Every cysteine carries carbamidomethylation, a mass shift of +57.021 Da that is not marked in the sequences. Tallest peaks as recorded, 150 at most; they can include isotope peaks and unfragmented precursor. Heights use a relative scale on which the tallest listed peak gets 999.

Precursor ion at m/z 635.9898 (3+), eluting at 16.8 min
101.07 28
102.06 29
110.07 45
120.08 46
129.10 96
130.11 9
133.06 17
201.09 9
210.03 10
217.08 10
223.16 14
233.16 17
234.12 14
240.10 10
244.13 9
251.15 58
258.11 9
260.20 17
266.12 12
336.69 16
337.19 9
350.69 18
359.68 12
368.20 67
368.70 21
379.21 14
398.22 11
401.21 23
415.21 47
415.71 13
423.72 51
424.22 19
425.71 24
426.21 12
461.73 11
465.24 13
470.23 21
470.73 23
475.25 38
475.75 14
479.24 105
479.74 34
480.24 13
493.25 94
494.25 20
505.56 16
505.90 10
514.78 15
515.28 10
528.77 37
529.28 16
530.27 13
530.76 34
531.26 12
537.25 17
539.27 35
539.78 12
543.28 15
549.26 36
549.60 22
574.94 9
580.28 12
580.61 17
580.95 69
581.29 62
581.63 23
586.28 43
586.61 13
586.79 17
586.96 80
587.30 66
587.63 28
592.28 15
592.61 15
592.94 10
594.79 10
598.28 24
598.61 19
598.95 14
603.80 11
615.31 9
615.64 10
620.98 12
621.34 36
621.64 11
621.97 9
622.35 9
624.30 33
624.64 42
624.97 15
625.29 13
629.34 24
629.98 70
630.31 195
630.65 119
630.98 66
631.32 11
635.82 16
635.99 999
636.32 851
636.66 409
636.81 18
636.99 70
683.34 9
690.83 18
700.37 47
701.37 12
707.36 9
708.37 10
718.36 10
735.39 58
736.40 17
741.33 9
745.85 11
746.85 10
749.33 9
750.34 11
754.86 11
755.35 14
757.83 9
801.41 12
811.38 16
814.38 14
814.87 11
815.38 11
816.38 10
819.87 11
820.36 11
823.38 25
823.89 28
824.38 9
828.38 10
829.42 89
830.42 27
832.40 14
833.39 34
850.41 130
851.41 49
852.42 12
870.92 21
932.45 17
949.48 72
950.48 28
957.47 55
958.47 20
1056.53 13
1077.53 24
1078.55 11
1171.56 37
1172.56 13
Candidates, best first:
#1 KRESGAAEQVDNKGRNF (0.99)
Calculated monoisotopic mass: 1904.9453 Da | Precursor error: +1.2 ppm | Bonds covered: 9 of 16 | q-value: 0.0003 | Protein's organism: Homo sapiens | Observed mass: 1904.948 Da | Order not shown by the fragments: K1-R2, E3-A6, G14-F17
Peak identities:
- Imm-Q, 101.07
- Imm-E, 102.06
- Imm-F, 120.08
- AE internal, 201.09
- ES internal, 217.08
- EQ-H2O internal, 240.10
- EQ internal, 258.11
- b7++, 350.69
- y6-NH3++, 359.68
- y6++, 368.20
- y6++ isotope, 368.70
- b8++, 415.21
- b8++ isotope, 415.71
- y7++, 425.71
- y7++ isotope, 426.21
- b9-H2O++, 470.23
- b9-NH3++, 470.73
- y8++, 475.25
- y8++ isotope, 475.75
- b9++, 479.24
- b9++ isotope, 479.74
- b9++ 2nd isotope, 480.24
- y4, 493.25
- y4 isotope, 494.25
- b10++, 528.77
- b10++ isotope, 529.28
- y9-H2O++, 530.27
- y9-NH3++, 530.76
- y9-NH3++ isotope, 531.26
- y9++, 539.27
- y9++ isotope, 539.78
- b11++, 586.28
- b11++ isotope, 586.79
- y10-H2O++, 594.79
- y10++, 603.80
- y5, 621.34
- b6, 629.34
- prec-H2O+++, 629.98
- prec-NH3+++, 630.31
- prec-NH3+++ isotope, 630.65
- prec-NH3+++ 2nd isotope, 630.98
- prec+++, 635.99
- prec+++ isotope, 636.32
- prec+++ 2nd isotope, 636.66
- prec+++ 3rd isotope, 636.99
- b7-NH3, 683.34
- b7, 700.37
- b13++, 707.36
- y6-NH3, 718.36
- y6, 735.39
- y15++, 811.38
- b8, 829.42
- b8 isotope, 830.42
- y7-H2O, 832.40
- y7-NH3, 833.39
- y7, 850.41
- y7 isotope, 851.41
- y7 2nd isotope, 852.42
- y8-NH3, 932.45
- y8, 949.48
- y8 isotope, 950.48
- b9, 957.47
- b9 isotope, 958.47
- b10, 1056.53
- y9, 1077.53
- y9 isotope, 1078.55
- b11, 1171.56

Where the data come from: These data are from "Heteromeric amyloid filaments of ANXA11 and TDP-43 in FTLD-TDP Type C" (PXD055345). In terms of species, the sample is from Homo sapiens. Recorded for this sample: material: prefrontal cortex, sarkosyl-insoluble filament extract; clinical group: FTLD-TDP type C; extract: sarkosyl-insoluble, chymotrypsin digest; fraction: 1. Cleavage enzyme: chymotrypsin. Which instrument and fragmentation? Q Exactive Plus and HCD.